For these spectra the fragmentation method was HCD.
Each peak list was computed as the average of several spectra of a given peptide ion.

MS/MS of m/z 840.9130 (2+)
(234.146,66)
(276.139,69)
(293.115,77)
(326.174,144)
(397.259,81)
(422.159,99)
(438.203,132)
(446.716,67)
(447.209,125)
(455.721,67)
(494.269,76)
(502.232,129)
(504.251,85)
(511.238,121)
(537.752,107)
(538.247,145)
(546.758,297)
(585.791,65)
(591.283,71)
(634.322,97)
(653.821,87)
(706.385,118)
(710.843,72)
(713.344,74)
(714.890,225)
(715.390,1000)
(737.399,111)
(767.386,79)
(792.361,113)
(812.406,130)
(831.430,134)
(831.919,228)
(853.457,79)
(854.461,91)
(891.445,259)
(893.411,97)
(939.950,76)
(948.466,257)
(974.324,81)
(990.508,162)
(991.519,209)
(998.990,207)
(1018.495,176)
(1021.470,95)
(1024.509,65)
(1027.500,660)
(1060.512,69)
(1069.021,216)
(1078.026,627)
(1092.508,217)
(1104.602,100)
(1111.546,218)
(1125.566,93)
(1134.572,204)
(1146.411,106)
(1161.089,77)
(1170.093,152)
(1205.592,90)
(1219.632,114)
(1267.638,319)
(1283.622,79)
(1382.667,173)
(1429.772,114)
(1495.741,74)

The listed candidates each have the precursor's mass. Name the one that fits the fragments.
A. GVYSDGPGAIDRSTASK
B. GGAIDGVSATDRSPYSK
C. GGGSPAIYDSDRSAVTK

Candidate B: GGAIDGVSATDRSPYSK. The b and y ions that match come to 2 for A, 10 for B and 1 for C.

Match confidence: confident
Assigned peaks:
  234.146 y2
  494.269 y4
  504.251 y9-NH3++
  634.322 y12++
  737.399 y6
  812.406 y16++
  831.919 precursor-H2O++
  1024.509 y9
  1111.546 y10
  1267.638 y12
  1382.667 y13
  1495.741 y14